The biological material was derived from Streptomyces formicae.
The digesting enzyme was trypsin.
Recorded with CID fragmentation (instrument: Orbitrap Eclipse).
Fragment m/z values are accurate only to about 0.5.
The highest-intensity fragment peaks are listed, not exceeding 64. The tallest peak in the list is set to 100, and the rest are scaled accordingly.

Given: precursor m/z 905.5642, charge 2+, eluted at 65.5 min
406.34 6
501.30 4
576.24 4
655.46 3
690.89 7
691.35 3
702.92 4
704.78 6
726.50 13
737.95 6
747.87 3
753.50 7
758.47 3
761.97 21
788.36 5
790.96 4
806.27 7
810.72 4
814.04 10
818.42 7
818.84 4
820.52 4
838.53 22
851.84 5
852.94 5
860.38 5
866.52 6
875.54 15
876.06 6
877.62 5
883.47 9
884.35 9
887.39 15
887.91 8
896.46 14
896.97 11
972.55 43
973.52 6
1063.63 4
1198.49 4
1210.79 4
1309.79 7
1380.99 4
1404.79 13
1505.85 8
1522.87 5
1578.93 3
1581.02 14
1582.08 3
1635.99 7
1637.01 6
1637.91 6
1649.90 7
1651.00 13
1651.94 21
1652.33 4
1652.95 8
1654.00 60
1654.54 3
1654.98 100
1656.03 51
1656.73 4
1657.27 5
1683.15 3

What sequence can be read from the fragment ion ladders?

From precursor m/z 905.5642 and charge 2+, the neutral mass comes to 1809.114 Da.

y ions: C-terminus first, starting mass water plus a proton (19.018):
y? 501.30: +482.28 = a stretch of undetermined residues
y? 875.54: +374.24 = a stretch of undetermined residues
y? 972.55: +97.01 = P
y? 1404.79: +432.24 = K(+304.21)
The last y ion falls 405.33 short of MH+, which corresponds to T with the terminal +304.21

The b series is read from the N-terminus and starts from a proton (1.007):
b1 406.34: +405.33 = T with the terminal +304.21
b2 838.53: +432.19 = K(+304.21)
b4 1063.63: +225.10 = a gap that fits P + Q (order open)
b5 1210.79: +147.16 = F
b6 1309.79: +99.00 = V
b7 1380.99: +71.20 = A
b9 1522.87: +141.88 = a gap consistent with A + A
b10 1635.99: +113.12 = L/I
Delta (MH+ - H2O - last b): 156.12 = R

Given the precursor mass, the b ion at 1063.63 and the y ion at 875.54 break bonds that are 128.04 apart: Q

These steps get as far as (tmtpro)-TK(tmtpro)PQFVA{141.88}LR, leaving the gaps open. Leu and Ile weigh the same, so both are written L.

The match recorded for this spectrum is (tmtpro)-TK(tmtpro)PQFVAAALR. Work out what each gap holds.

The gap of 141.88 is AA, calculated 142.074.
Total: 1809.112 Da calculated, 1809.114 Da from the precursor.

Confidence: very strong, 99%
Ion assignments:
* 406.34 = b(1)
* 501.30 = y(5)
* 702.92 = y(10)²⁺
* 726.50 = b(8)²⁺
* 761.97 = b(9)²⁺
* 820.52 = b(2)-H2O
* 838.53 = b(2)
* 875.54 = y(8)
* 896.46 = precursor-H2O²⁺
* 972.55 = y(9)
* 973.52 = y(9)+i
* 1063.63 = b(4)
* 1210.79 = b(5)
* 1309.79 = b(6)
* 1380.99 = b(7)
* 1404.79 = y(10)
* 1505.85 = b(9)-NH3
* 1522.87 = b(9)
* 1635.99 = b(10)
* 1637.01 = b(10)+i